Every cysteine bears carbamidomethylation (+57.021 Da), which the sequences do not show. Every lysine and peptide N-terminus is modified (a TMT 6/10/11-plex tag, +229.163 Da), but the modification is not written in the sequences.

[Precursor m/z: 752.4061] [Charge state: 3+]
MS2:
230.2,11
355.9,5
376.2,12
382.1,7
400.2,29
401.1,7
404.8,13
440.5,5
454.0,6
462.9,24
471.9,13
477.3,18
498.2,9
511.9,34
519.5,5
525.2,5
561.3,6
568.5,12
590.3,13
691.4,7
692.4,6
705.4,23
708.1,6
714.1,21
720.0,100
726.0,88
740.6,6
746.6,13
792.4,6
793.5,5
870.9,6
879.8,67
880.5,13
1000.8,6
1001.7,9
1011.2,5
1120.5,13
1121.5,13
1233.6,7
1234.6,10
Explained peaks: y1 376.2, y2 477.3, y3 590.3, y4 691.4, y5 792.4, y9 1120.5, y9++ 561.3, y10 1233.6, y15++ 879.8, b2 498.2, b5++ 404.8, b7++ 511.9, b8++ 568.5, b2-H3PO4 400.2, b5-H3PO4++ 355.9, b7-H3PO4++ 462.9, b8-H3PO4++ 519.5, p-H3PO4+++ 720.0, p-H2O+++ 746.6, b2-H3PO4 M+1 401.1
Leading candidate: TS[+79.9663]PGRVDLPGSSTTLTK, very likely; alternatively T[+79.9663]SPGRVDLPGSSTTLTK, long shot
PTMs: phosphorylation on S2
Monoisotopic mass: 2254.1976 Da
Matched intensity: 60%
From protein: Sorbin and SH3 domain-containing protein 2 (SORBS2, O94875)
Protein positions: 277-293
Taxon: Homo sapiens
Precursor neutral mass: 2254.196 Da
Order not fixed by the main ion series: T1-S2, P3-R5, V6-D7, P9-S12

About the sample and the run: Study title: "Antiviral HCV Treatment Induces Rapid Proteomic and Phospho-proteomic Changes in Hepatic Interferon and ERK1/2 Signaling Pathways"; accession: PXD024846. This one is from Homo sapiens. The study asks how the liver proteome and phosphoproteome change when chronic hepatitis C is treated with direct-acting antivirals. Paired liver biopsies from 8 patients, taken before and immediately after treatment, were TMT-labelled and analysed for global proteins and phosphopeptides. The sample: material: liver biopsy; clinical group: chronic hepatitis C virus infection; treatment: before and after direct-acting antiviral therapy mixed in TMT plex. The mass spectrometer was Orbitrap Fusion. Expect fragment mass errors of up to 0.5 m/z.